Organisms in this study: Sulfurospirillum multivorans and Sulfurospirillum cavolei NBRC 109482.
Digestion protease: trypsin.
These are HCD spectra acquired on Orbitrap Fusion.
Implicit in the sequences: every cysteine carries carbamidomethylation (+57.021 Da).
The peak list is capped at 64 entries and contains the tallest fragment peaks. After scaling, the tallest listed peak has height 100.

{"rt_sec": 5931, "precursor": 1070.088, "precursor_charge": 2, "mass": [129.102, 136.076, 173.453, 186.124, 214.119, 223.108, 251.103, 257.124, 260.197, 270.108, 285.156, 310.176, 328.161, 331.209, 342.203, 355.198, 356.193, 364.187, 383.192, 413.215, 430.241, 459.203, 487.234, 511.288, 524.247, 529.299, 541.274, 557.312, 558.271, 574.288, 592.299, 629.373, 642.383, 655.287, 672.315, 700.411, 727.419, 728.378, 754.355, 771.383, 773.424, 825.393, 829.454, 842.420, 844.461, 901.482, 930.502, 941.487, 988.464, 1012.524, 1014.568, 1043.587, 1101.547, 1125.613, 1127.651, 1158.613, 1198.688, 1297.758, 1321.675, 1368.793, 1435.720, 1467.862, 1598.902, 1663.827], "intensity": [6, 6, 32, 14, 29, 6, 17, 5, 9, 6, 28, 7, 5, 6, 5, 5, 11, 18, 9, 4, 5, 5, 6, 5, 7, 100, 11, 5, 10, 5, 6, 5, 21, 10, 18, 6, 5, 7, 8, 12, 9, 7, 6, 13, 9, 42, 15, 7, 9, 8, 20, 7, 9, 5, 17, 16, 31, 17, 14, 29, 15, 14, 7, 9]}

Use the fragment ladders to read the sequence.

For the precursor at m/z 1070.088 in charge state 2+, the neutral mass is 2138.161 Da.

y series | from C-terminus | start H2O + H+ (19.018):
y2 260.197: +241.179 = a gap (could be K + L/I, in either order)
y ion 529.299: +269.102 = a gap, not read here
y ion 642.383: +113.084 = L/I
y ion 773.424: +131.041 = M
y ion 844.461: +71.037 = A
y ion 901.482: +57.021 = G
y ion 1014.568: +113.086 = L/I
y ion 1127.651: +113.083 = L/I
y ion 1198.688: +71.037 = A
y ion 1297.758: +99.070 = V
y ion 1368.793: +71.035 = A
y ion 1467.862: +99.069 = V
y ion 1598.902: +131.040 = M
MH+ exceeds the last y ion by 540.27, corresponding to a gap, not read here

Series: b; read from: N-terminus; start: a proton (1.007):
b2 214.119: +213.112 = a gap (could be G + R, or N + V, in either order)
b3 285.156: +71.037 = A
b4 356.193: +71.037 = A
b5 413.215: +57.022 = G
b6 541.274: +128.059 = Q
b7 672.315: +131.041 = M
b8 771.383: +99.068 = V
b9 842.420: +71.037 = A
b10 941.487: +99.067 = V
b11 1012.524: +71.037 = A
b12 1125.613: +113.089 = L/I

Sequence with mass gaps: [gap 213.112]AAGQMVAVALLGAML[gap 269.102][gap 241.179]. Each L may be isoleucine.

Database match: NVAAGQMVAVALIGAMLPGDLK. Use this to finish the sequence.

The gap of 213.112 is NV, calculated 213.111.
The gap of 269.102 is PGD, calculated 269.101.
The gap of 241.179 is LK, calculated 241.179.
The peptide's calculated mass is 2138.159 Da.

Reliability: almost certain
Identified fragments: 529.299: y5, 901.482: y9, 1198.688: y12, 1368.793: y14, 214.119: b2, 285.156: b3, 642.383: y6, 1014.568: y10, 672.315: b7, 1297.758: y13, 1127.651: y11, 1467.862: y15, 186.124: a2, 842.420: b9, 771.383: b8, 356.193: b4, 541.274: b6, 655.287: b7-17, 844.461: y8, 383.192: int(LPGD), 773.424: y7, 260.197: y2, 754.355: b8-17, 1012.524: b11, 941.487: b10, 1598.902: y16, 825.393: b9-17, 524.247: b6-17, 129.102: y1-18, 270.108: int(PGD), 511.288: y5-18, 328.161: int(AAGQ), 1125.613: b12, 257.124: int(AGQ), 413.215: b5
Probable second peptide in the scan: SYLIDLNYDITEAANIGVR/2 at m/z 1070.55, with 251.103: b2, 331.209: y3, 364.187: b3, 592.299: b5, 629.373: y6, 700.411: y7, 829.454: y8, 930.502: y9, 1043.587: y10, 1158.613: y11, 1321.675: y12, 1435.720: y13, 1663.827: y15